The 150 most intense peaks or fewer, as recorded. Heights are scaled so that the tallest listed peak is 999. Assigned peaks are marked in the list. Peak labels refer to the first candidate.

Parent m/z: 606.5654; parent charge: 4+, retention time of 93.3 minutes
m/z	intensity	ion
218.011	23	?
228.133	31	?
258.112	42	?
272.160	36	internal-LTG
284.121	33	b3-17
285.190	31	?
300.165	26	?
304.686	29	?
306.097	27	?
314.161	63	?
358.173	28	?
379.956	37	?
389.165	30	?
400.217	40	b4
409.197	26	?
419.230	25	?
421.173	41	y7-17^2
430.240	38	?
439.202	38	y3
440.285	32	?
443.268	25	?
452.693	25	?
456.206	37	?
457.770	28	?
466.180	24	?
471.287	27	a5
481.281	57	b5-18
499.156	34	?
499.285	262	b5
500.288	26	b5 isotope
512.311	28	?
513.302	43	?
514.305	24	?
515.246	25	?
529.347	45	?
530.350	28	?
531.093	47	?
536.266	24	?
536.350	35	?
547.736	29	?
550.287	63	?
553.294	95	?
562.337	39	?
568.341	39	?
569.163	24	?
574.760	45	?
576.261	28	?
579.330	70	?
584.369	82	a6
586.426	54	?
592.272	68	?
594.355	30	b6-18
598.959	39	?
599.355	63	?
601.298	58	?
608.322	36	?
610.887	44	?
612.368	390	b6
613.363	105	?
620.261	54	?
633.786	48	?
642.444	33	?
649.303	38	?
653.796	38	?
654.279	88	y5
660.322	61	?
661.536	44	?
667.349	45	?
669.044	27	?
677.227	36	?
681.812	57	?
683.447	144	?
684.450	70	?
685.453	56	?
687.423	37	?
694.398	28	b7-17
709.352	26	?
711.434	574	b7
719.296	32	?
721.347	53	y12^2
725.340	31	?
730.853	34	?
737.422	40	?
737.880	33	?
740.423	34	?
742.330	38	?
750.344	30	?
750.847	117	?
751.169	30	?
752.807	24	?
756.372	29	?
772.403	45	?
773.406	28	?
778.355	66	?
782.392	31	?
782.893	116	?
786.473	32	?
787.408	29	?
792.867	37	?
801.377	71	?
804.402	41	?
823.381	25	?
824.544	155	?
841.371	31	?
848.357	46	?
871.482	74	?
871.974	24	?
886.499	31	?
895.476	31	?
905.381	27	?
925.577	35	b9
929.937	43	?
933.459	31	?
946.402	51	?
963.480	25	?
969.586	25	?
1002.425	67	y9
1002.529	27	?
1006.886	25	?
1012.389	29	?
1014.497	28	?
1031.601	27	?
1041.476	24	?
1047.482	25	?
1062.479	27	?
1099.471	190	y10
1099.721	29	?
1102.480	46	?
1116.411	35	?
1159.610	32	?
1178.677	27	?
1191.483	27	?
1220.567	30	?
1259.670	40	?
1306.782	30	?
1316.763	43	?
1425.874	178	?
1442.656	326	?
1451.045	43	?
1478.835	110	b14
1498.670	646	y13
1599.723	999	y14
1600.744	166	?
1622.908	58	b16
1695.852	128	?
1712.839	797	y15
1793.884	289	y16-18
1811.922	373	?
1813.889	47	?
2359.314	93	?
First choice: KGDVVIVLTGWRPGSGFTNTM(diox)R
Probability correct: 85%
Not ruled out: none found
Mods: dioxidation on M21; Chemical formula: C106H171N31O32S; Backbone bonds with an ion: 13 of 21; Source protein: Pyruvate kinase PKM (PKM, P14618); Location: 505-526; Organism: Homo sapiens; Stretches of unproven order: K1-V4, W11-R12, S15-G16, T18-N19, T20-R22

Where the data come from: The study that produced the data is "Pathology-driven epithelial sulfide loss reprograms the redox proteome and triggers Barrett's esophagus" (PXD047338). The sample was sourced from Homo sapiens. The study examines protein persulfidation and total proteome changes in esophageal epithelium across healthy squamous, reflux-exposed (GERD) and metaplastic (Barrett's esophagus) tissue from patients. Experimental models altering hydrogen sulfide levels are also used. Recorded for this sample: material: esophageal biopsy. The digestion used trypsin. Acquisition was done on timsTOF Pro 2.